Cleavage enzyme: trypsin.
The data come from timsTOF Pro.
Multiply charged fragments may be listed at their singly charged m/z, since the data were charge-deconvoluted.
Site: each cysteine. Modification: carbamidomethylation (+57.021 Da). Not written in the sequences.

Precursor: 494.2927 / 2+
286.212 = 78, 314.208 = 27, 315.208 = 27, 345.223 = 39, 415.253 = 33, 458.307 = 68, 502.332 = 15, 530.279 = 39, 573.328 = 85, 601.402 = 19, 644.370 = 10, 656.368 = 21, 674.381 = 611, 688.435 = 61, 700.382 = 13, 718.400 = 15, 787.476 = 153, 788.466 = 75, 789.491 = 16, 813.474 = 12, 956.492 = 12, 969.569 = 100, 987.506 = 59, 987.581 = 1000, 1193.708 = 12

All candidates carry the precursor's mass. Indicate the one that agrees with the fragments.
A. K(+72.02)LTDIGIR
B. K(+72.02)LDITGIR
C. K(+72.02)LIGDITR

K(+72.02)LTDIGIR, candidate A.

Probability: 0.90
Identified fragments: 286.212 -> a2; 314.208 -> b2; 345.223 -> y3; 415.253 -> b3; 458.307 -> y4; 530.279 -> b4; 573.328 -> y5; 656.368 -> y6-H2O; 674.381 -> y6; 700.382 -> b6; 787.476 -> y7; 813.474 -> b7; 987.581 -> p